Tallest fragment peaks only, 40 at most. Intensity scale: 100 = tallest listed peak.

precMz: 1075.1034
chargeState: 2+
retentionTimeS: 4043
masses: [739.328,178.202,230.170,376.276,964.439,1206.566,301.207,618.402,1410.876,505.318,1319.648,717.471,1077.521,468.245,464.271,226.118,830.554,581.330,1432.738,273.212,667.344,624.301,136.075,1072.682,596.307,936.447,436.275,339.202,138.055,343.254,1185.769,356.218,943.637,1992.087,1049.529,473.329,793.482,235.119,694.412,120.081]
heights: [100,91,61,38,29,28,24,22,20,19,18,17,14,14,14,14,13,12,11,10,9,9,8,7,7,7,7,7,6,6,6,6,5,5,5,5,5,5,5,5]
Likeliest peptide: [TMT6plex]-AYC[Carbamidomethyl]DPQIEIIVIEK[TMT6plex]
Certainty: confident, 99%
Molecular formula: C92[13C]8H163N19[15N]2O28S
Calculated mass: 2148.1906 Da
Mass error: +0.8 ppm
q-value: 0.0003
Protein match: Zinc finger CCCH-type antiviral protein 1 (Zc3hav1, Q3UPF5)
Order not shown by the fragments: P5-Q6
Ions assigned: immonium Y (136.08) | internal PQ (226.12) | intact tag (230.17) | a1 (273.21) | b1 (301.21) | internal PQI (339.20) | internal IEI (356.22) | y1 (376.28) | a2 (436.28) | b2 (464.27) | internal PQIE (468.25) | y2 (505.32) | internal PQIEI (581.33) | a3 (596.31) | y3 (618.40) | b3 (624.30) | internal PQIEII (694.41) | y4 (717.47) | b4 (739.33) | y5 (830.55) | a6 (936.45) | y6 (943.64) | b6 (964.44) | a7 (1049.53) | y7 (1072.68) | b7 (1077.52) | y8 (1185.77) | b8 (1206.57) | b9 (1319.65) | y10 (1410.88) | b10 (1432.74)

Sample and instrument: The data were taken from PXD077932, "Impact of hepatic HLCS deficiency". The sample was sourced from Mus musculus. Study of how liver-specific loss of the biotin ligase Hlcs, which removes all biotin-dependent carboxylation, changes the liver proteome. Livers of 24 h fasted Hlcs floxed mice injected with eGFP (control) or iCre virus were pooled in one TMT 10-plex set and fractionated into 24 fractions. Sample details: run type: fraction series; material: liver; genotype: Hlcs floxed; time: 24 h fasted; tmt mix: eGFP-injected control and iCre-injected Hlcs liver knockout; fraction: 3. Protein digestion was performed with trypsin. Mass spectrometer: Orbitrap Fusion Lumos. Fragmentation method: HCD.